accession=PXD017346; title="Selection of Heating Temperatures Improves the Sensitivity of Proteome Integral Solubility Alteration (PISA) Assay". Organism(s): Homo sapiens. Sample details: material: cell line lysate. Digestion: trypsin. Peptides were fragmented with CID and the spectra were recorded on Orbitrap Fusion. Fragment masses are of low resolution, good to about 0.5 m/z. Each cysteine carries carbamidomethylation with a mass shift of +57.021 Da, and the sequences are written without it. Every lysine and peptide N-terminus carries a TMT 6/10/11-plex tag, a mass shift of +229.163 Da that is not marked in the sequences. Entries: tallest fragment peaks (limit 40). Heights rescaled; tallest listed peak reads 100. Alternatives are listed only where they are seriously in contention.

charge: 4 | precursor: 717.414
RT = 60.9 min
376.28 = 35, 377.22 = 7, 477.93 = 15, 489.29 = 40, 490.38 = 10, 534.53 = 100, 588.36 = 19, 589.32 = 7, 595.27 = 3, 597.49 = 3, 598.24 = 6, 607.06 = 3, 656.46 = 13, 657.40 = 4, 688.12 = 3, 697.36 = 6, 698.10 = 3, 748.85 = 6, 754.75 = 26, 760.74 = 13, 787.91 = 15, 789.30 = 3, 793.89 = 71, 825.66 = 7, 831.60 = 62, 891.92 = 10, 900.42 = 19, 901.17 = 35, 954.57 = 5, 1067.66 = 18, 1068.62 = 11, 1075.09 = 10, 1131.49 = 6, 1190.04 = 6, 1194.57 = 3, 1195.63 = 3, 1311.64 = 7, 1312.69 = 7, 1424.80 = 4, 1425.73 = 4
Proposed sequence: LLQQQNLPQTGEQELESLVLK
Est. probability: 0.90
Not ruled out: -
Mods: only the fixed ones; Elemental formula: C121[13C]8H218N30[15N]2O40; Theoretical neutral mass: 2865.6217 Da; Organism: Homo sapiens
Peak labels:
534.53  b7^2+
489.29  y2
376.28  y1
588.36  y3
900.42  y14^2+ or y6-17
1067.66  b7
787.91  y12^2+
477.93  b6^2+
1068.62  b7 isotope
891.92  y14-17^2+ or y14-18^2+
490.38  y2 isotope
589.32  y3 isotope
377.22  y1 isotope
697.36  b10^2+
954.57  b6